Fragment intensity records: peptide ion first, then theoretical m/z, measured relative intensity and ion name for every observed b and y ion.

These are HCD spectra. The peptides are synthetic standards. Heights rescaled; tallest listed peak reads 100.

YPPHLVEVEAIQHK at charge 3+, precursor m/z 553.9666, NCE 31
147.113	33% "y1"
261.123	27% "b2"
284.172	24% "y2"
298.679	7% "y5²⁺"
304.663	5% "b5²⁺"
354.197	22% "b6²⁺"
363.201	6% "y6²⁺"
412.230	15% "y3"
418.719	6% "b7²⁺"
468.253	7% "b8²⁺"
477.256	5% "y8²⁺"
495.235	6% "b4"
525.314	22% "y4"
596.352	49% "y5"
608.319	6% "b5"
651.862	30% "y11²⁺"
700.388	100% "y12²⁺"
707.388	21% "b6"
725.394	50% "y6"
748.915	39% "y13²⁺"
757.394	5% "b13²⁺"
836.430	22% "b7"
935.499	13% "b8"
953.505	23% "y8"
1052.573	18% "y9"
1165.658	25% "y10"

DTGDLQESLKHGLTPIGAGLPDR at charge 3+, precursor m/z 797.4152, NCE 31
175.119	36% "y1"
217.082	33% "b2"
274.103	11% "b3"
387.199	17% "y3"
389.130	45% "b4"
448.253	47% "y9²⁺"
498.777	12% "y10²⁺"
500.283	4% "y4"
502.214	20% "b5"
557.304	20% "y5"
628.341	10% "y6"
630.273	9% "b6"
641.307	10% "b12²⁺"
652.359	16% "y13²⁺"
685.363	76% "y7"
697.849	6% "b13²⁺"
716.407	6% "y14²⁺"
748.373	13% "b14²⁺"
816.465	16% "y16²⁺"
853.441	6% "b16²⁺"
880.986	21% "y17²⁺"
895.500	100% "y9"
945.016	18% "y18²⁺"
1001.558	15% "y19²⁺"
1087.582	20% "y21²⁺"
1166.653	20% "y12"
1303.712	12% "y13"
1394.691	5% "b13"
1495.739	6% "b14"

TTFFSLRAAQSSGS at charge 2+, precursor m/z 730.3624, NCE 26
106.050	10% "y1"
163.071	32% "y2"
203.103	93% "b2"
250.103	26% "y3"
337.135	57% "y4"
350.171	30% "b3"
465.194	48% "y5"
497.239	13% "b4"
536.231	13% "y6"
555.781	10% "y11²⁺"
562.298	22% "b10²⁺"
584.271	6% "b5"
605.814	19% "b11²⁺"
607.268	9% "y7"
629.315	26% "y12²⁺"
649.330	17% "b12²⁺"
677.841	20% "b13²⁺"
763.369	39% "y8"
853.457	43% "b7"
876.453	39% "y9"
924.494	26% "b8"
963.485	100% "y10"
995.531	83% "b9"
1110.554	85% "y11"
1123.589	90% "b10"
1210.621	34% "b11"
1257.622	60% "y12"
1297.654	10% "b12"

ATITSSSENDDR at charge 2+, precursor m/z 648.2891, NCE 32
173.092	19% "b2"
175.119	14% "y1"
286.176	3% "b3"
290.146	16% "y2"
387.224	10% "b4"
405.173	2% "y3"
505.705	2% "y9²⁺"
519.216	9% "y4"
648.320	21% "b7"
735.290	26% "y6"
822.322	40% "y7"
909.354	79% "y8"
1010.402	100% "y9"
1123.486	18% "y10"

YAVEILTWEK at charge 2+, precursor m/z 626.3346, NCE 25
147.113	5% "y1"
235.108	100% "b2"
276.155	5% "y2"
334.176	21% "b3"
338.687	1% "y5²⁺"
395.229	1% "y6²⁺"
459.750	1% "y7²⁺"
462.235	12% "y3"
463.219	17% "b4"
509.284	17% "y8²⁺"
544.803	1% "y9²⁺"
563.282	29% "y4"
576.303	10% "b5"
676.366	39% "y5"
689.387	4% "b6"
789.451	43% "y6"
918.493	67% "y7"
976.514	1% "b8"
1017.562	67% "y8"
1088.599	18% "y9"
1105.556	1% "b9"

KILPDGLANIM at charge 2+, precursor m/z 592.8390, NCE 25
150.058	59% "y1"
242.186	6% "b2"
263.142	34% "y2"
355.270	94% "b3"
369.231	2% "b7²⁺"
377.185	6% "y3"
404.750	8% "b8²⁺"
448.222	9% "y4"
452.323	2% "b4"
461.771	51% "b9²⁺"
518.313	66% "b10²⁺"
561.307	1% "y5"
567.350	4% "b5"
618.328	1% "y6"
624.372	3% "b6"
733.355	1% "y7"
737.456	23% "b7"
808.493	20% "b8"
830.408	50% "y8"
922.536	100% "b9"
943.492	5% "y9"
1035.620	37% "b10"

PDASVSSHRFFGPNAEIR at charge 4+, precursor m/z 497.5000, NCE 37
175.119	48% "y1"
213.087	48% "b2"
284.124	29% "b3"
288.203	100% "y2"
313.154	8% "b9³⁺"
350.193	8% "y6²⁺"
362.177	4% "b10³⁺"
371.156	22% "b4"
411.200	4% "b11³⁺"
417.246	29% "y3"
430.207	12% "b12³⁺"
448.570	1% "y11³⁺"
462.558	1% "b13³⁺"
469.228	20% "b9²⁺"
470.225	6% "b5"
477.581	1% "y12³⁺"
488.283	45% "y4"
500.572	2% "b14³⁺"
542.762	11% "b10²⁺"
557.257	2% "b6"
592.304	2% "y16³⁺"
602.326	56% "y5"
603.823	9% "y10²⁺"
616.296	9% "b11²⁺"
644.807	30% "b12²⁺"
672.352	15% "y11²⁺"
699.378	13% "y6"
715.868	17% "y12²⁺"
750.355	9% "b14²⁺"
756.400	14% "y7"
759.384	47% "y13²⁺"
781.348	1% "b8"
808.918	10% "y14²⁺"
852.434	13% "y15²⁺"
903.468	6% "y8"
1050.537	7% "y9"
1084.517	1% "b10"
1231.585	2% "b11"
1288.607	1% "b12"

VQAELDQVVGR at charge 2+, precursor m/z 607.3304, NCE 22
175.119	3% "y1"
228.134	100% "b2"
232.140	27% "y2"
299.171	23% "b3"
331.209	14% "y3"
393.727	1% "y7²⁺"
428.214	13% "b4"
430.277	7% "y4"
458.248	1% "y8²⁺"
493.767	4% "y9²⁺"
541.298	8% "b5"
557.796	21% "y10²⁺"
656.325	4% "b6"
673.363	24% "y6"
784.384	3% "b7"
786.447	20% "y7"
883.452	5% "b8"
915.489	20% "y8"
982.520	6% "b9"
986.527	93% "y9"
1039.542	1% "b10"
1114.585	1% "y10"

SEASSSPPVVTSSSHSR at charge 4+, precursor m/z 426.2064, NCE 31
217.082	100% "b2"
262.151	44% "y2"
288.119	50% "b3"
352.853	37% "y10³⁺"
385.204	67% "y11³⁺"
577.302	56% "y11²⁺"
660.306	44% "y6"
743.368	53% "y15²⁺"
761.354	56% "y7"
860.422	89% "y8"

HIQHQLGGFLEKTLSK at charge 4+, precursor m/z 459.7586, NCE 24
147.113	16% "y1"
234.145	13% "y2"
251.150	13% "b2"
258.638	22% "b4²⁺"
288.689	12% "y5²⁺"
322.667	100% "b5²⁺"
347.229	5% "y3"
353.211	6% "y6²⁺"
379.209	36% "b3"
398.236	2% "y11³⁺"
407.720	5% "b7²⁺"
409.753	7% "y7²⁺"
436.230	30% "b8²⁺"
440.922	10% "y12³⁺"
448.277	35% "y4"
463.586	2% "b12³⁺"
483.287	5% "y8²⁺"
486.609	8% "y13³⁺"
497.269	7% "b13³⁺"
509.764	59% "b9²⁺"
511.798	9% "y9²⁺"
516.268	40% "b4"
529.295	11% "y14³⁺"
534.963	6% "b14³⁺"
540.308	79% "y10²⁺"
563.974	10% "b15³⁺"
566.307	19% "b10²⁺"
566.989	19% "y15³⁺"
576.372	24% "y5"
596.850	89% "y11²⁺"
630.828	21% "b11²⁺"
644.326	6% "b5"
660.880	17% "y12²⁺"
694.875	4% "b12²⁺"
705.414	21% "y6"
729.409	5% "y13²⁺"
818.498	4% "y7"
871.453	2% "b8"
1018.522	4% "b9"
1079.609	2% "y10"

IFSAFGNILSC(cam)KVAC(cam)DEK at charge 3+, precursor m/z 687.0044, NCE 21
147.113	5% "y1"
261.160	27% "b2"
276.155	3% "y2"
348.192	6% "b3"
419.229	3% "b4"
566.297	5% "b5"
669.847	3% "b12²⁺"
747.358	15% "y13²⁺"
820.892	24% "y14²⁺"
856.411	14% "y15²⁺"
892.429	5% "b16²⁺"
899.927	100% "y16²⁺"
973.461	13% "y17²⁺"

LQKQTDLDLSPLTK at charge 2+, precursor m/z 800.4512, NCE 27
147.113	5% "y1"
242.150	40% "b2"
248.160	14% "y2"
361.245	1% "y3"
370.245	8% "b3"
458.297	39% "y4"
498.303	24% "b4"
545.329	17% "y5"
599.351	5% "b5"
615.832	2% "y11²⁺"
658.413	16% "y6"
679.880	100% "y12²⁺"
714.378	9% "b6"
727.398	3% "b13²⁺"
743.909	10% "y13²⁺"
773.440	12% "y7"
827.462	5% "b7"
886.524	17% "y8"
942.489	8% "b8"
1001.551	16% "y9"
1055.573	5% "b9"
1102.599	44% "y10"
1142.605	13% "b10"
1230.658	38% "y11"
1352.742	5% "b12"
1358.753	34% "y12"
1453.790	2% "b13"

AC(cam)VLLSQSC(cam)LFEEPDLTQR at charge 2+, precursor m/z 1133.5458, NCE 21
175.119	7% "y1"
232.075	4% "b2"
303.178	6% "y2"
331.143	18% "b3"
404.225	24% "y3"
444.228	26% "b4"
517.309	9% "y4"
557.312	30% "b5"
632.336	2% "y5"
644.344	11% "b6"
729.389	100% "y6"
772.402	11% "b7"
855.394	3% "y14²⁺"
858.432	47% "y7"
859.434	22% "b8"
911.936	7% "y15²⁺"
968.478	12% "y16²⁺"
987.474	34% "y8"
1018.012	7% "y17²⁺"
1019.465	10% "b9"
1132.549	16% "b10"
1247.627	14% "y10"
1279.617	18% "b11"
1407.657	19% "y11"
1408.660	29% "b12"
1494.689	33% "y12"
1537.703	32% "b13"
1622.748	12% "y13"
1709.780	29% "y14"
1822.864	7% "y15"
1862.866	3% "b16"

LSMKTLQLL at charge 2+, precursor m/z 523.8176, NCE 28
132.102	29% "y1"
201.123	23% "b2"
245.186	43% "y2"
332.164	1% "b3"
337.699	1% "b6²⁺"
373.245	3% "y3"
401.728	29% "b7²⁺"
423.760	1% "y7²⁺"
458.270	5% "b8²⁺"
460.259	4% "b4"
486.329	1% "y4"
561.307	7% "b5"
587.376	1% "y5"
674.391	14% "b6"
802.449	100% "b7"
846.512	26% "y7"
915.533	28% "b8"
933.544	25% "y8"